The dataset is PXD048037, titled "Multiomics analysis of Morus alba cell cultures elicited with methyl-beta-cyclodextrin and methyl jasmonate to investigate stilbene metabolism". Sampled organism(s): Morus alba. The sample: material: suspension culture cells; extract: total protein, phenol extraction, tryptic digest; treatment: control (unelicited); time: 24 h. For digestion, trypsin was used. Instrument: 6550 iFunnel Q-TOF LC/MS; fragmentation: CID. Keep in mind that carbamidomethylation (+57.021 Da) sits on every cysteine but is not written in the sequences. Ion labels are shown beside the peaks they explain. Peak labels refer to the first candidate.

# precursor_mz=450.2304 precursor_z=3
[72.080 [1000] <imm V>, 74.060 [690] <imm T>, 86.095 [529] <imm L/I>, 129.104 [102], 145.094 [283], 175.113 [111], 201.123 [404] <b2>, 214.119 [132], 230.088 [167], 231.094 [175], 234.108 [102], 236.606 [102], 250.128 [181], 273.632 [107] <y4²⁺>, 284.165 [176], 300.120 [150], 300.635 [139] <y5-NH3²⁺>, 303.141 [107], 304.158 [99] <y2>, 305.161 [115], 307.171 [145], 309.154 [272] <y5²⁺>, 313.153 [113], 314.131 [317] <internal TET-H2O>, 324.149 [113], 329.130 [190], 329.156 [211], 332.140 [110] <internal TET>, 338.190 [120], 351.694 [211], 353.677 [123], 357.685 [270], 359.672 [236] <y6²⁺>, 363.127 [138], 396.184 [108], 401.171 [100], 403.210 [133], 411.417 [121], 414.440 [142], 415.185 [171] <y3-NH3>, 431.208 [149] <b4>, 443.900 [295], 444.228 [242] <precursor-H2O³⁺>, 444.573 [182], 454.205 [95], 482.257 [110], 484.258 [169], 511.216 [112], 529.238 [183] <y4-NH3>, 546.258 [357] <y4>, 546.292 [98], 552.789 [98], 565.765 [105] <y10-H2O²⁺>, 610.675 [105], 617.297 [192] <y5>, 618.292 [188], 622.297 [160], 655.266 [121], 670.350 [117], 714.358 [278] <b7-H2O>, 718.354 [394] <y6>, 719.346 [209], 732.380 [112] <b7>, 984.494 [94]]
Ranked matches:
#1 VTETSLTANQER	0.99
Formula: C54H93N17O23 | Precursor mass error: +4.7 ppm | Share of listed intensity explained: 49% | Backbone bonds with an ion: 6 of 11 | Neutral mass: 1347.669 Da | Residues whose order the peaks leave open: V1-T2, E3-T4, S5-L6, N9-Q10, E11-R12